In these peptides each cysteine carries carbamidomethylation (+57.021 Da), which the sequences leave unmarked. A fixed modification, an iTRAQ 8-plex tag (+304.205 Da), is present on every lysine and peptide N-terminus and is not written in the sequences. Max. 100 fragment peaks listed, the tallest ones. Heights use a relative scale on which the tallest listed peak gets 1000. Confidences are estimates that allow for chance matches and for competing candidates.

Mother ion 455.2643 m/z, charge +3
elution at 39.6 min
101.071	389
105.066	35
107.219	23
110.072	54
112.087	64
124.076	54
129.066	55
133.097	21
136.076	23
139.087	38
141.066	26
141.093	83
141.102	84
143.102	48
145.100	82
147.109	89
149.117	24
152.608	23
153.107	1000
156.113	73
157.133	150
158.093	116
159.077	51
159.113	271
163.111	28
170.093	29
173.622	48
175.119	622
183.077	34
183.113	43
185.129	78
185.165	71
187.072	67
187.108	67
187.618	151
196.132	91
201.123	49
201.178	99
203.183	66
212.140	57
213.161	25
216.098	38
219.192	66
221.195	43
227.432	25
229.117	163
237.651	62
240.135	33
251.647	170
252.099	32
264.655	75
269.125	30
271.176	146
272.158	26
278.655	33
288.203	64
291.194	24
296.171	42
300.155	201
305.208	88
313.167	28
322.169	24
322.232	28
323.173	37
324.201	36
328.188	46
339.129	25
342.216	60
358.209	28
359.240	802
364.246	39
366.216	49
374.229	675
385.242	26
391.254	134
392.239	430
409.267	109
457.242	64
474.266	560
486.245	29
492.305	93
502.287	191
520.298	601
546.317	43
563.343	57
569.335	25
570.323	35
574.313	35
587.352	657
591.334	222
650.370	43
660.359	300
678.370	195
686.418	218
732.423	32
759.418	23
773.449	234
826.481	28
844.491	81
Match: SQASVLDAIR
Estimated probability: 99%
Next best: none
PTMs: only the fixed ones
Elemental formula: C51[13C]7H102N17[15N]O19
Theoretical neutral mass: 1362.7774 Da
Error: -4.6 ppm
Intensity explained: 62%
Cleavages seen: 9 of 9
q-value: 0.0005
Order taken from the database: none
Fragment assignments: [(175.12, "y1"), (288.20, "y2"), (359.24, "y3"), (474.27, "y4"), (587.35, "y5"), (686.42, "y6"), (773.45, "y7"), (844.49, "y8"), (392.24, "b1"), (520.30, "b2"), (591.33, "b3"), (678.37, "b4"), (158.09, "y1-NH3"), (271.18, "y2-NH3"), (342.22, "y3-NH3"), (457.24, "y4-NH3"), (569.34, "y5-H2O"), (570.32, "y5-NH3"), (826.48, "y8-H2O"), (502.29, "b2-H2O"), (574.31, "b3-NH3"), (660.36, "b4-H2O"), (364.25, "a1"), (492.31, "a2"), (563.34, "a3"), (141.07, "int AS-H2O"), (157.13, "int AI-CO"), (159.08, "int AS"), (159.11, "int SV-CO"), (185.13, "int AI"), (185.17, "int VL-CO"), (187.07, "int DA"), (187.11, "int SV"), (201.12, "int LD-CO"), (213.16, "int VL"), (229.12, "int LD"), (300.16, "int LDA"), (328.19, "int VLD"), (101.07, "Imm-Q"), (112.09, "Imm-R-NH3")]

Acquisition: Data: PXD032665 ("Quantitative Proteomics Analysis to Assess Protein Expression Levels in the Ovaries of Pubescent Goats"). The biological source of the sample is Capra hircus. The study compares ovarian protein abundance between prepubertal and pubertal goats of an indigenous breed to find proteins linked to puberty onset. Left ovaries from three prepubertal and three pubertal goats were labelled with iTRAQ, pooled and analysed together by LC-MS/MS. Protein cleavage by trypsin. The data come from Q Exactive HF.